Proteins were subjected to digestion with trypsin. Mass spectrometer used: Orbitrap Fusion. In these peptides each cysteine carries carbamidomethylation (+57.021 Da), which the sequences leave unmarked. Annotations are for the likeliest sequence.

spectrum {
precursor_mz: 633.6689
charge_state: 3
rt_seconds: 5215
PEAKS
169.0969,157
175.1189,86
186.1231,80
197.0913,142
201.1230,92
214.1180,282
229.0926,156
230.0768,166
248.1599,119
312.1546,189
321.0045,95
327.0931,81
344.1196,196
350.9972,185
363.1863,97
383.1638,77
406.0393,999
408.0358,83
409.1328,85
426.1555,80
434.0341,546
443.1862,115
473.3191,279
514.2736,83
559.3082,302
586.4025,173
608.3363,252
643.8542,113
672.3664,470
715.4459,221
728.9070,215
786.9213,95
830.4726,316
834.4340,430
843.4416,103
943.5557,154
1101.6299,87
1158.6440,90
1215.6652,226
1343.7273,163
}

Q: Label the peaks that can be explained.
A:
186.1231	a2
197.0913	b2-17
214.1180	b2
229.0926	internal NN
230.0768	internal ND
344.1196	internal NND
443.1862	b4
473.3191	y4
586.4025	y5
608.3363	y12^2
643.8542	y13^2
672.3664	y14^2
715.4459	y6
728.9070	y15^2
830.4726	y7
834.4340	y17-18^2
843.4416	y17^2
943.5557	y8
1101.6299	y10
1158.6440	y11
1215.6652	y12
1343.7273	y14

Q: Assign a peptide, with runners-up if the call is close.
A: {"VNNDLGAGGGTLDEIGRLK": "very strong"}